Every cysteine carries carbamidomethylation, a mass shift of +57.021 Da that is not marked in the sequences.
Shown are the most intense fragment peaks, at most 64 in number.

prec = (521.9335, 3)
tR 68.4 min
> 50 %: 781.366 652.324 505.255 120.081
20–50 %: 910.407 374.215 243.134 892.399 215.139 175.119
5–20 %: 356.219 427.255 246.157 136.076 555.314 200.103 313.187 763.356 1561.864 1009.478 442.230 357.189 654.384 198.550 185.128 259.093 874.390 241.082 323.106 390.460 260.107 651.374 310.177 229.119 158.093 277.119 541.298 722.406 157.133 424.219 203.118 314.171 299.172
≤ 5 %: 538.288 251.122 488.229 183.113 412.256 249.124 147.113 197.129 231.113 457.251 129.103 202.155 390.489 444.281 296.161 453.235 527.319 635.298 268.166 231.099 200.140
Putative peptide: IELAQVEEFMQAR
Est. probability: 99%
Next best: none found
PTMs: none
Elemental formula: C68H110N18O22S
Monoisotopic mass: 1562.7763 Da
Backbone bonds with an ion: 11 of 12
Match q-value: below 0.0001
Precursor neutral mass: 1562.779 Da
Order taken from the database: I1-E2
Assignments: 175.119 (y1) | 246.157 (y2) | 374.215 (y3) | 505.255 (y4) | 652.324 (y5) | 781.366 (y6) | 910.407 (y7) | 1009.478 (y8) | 243.134 (b2) | 356.219 (b3) | 427.255 (b4) | 555.314 (b5) | 654.384 (b6) | 158.093 (y1-17) | 357.189 (y3-17) | 488.229 (y4-17) | 635.298 (y5-17) | 763.356 (y6-18) | 892.399 (y7-18) | 538.288 (b5-17) | 215.139 (a2) | 527.319 (a5) | 157.133 (int(LA-28)) | 185.128 (int(LA)) | 200.103 (int(AQ)) | 229.119 (int(VE)) | 231.099 (int(EE-28)) | 241.082 (int(EE-18)) | 249.124 (int(EF-28)) | 259.093 (int(EE)) | 260.107 (int(MQ)) | 277.119 (int(EF)) | 296.161 (int(ELA-18)) | 299.172 (int(AQV)) | 313.187 (int(LAQ)) | 314.171 (int(ELA)) | 412.256 (int(LAQV)) | 442.230 (int(ELAQ)) | 120.081 (immonium F)

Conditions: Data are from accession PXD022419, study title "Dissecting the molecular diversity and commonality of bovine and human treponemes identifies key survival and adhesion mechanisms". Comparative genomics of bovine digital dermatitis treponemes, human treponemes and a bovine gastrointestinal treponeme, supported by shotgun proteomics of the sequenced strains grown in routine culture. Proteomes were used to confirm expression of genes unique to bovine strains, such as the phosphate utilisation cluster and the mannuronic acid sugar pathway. Recorded for this sample: organism: Treponema phagedenis; material: cell pellet. The peptides result from digestion with trypsin. The peptides were measured on Q Exactive.